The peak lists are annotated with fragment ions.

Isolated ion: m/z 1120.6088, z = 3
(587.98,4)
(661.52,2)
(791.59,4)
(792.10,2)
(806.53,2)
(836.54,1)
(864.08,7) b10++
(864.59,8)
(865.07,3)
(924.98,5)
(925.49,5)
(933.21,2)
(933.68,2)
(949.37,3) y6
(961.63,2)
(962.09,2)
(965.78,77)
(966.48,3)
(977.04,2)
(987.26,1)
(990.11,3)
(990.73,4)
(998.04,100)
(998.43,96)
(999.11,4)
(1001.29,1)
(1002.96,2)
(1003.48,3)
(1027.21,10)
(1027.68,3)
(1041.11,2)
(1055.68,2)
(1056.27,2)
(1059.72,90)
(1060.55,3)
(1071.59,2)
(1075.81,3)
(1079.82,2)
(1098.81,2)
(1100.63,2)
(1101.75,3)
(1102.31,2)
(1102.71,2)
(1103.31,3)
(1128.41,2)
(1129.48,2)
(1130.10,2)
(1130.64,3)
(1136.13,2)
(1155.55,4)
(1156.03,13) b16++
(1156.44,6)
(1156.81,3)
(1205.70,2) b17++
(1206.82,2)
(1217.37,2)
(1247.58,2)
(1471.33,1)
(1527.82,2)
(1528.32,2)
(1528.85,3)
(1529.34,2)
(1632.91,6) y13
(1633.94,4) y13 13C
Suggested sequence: [iTRAQ8plex]-NGFIQSLK[iTRAQ8plex]DDPSQSANVLGEAQK[iTRAQ8plex] selected as M+1 (0.50) or [iTRAQ8plex]-NGFIQSLK[iTRAQ8plex]DDPSQSAN[Deamidated]VLGEAQK[iTRAQ8plex] (0.15) or another sequence or form (0.35)
The extra dalton could be deamidation or an isotope peak.
Neutral mass: 3358.805 Da (M+1 peak)

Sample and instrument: The sample was sourced from Mus musculus. Conditions of this sample: strain: Ht22; material: cells; extract: PI3K p85 immunoprecipitate; mixed channels: astrocyte conditioned media x3, cell-free media x3, blocking-peptide negative control. Enzyme: trypsin. Spectra were recorded on Orbitrap Fusion using CID fragmentation. Low-resolution MS/MS; allow 0.5 m/z on fragment masses.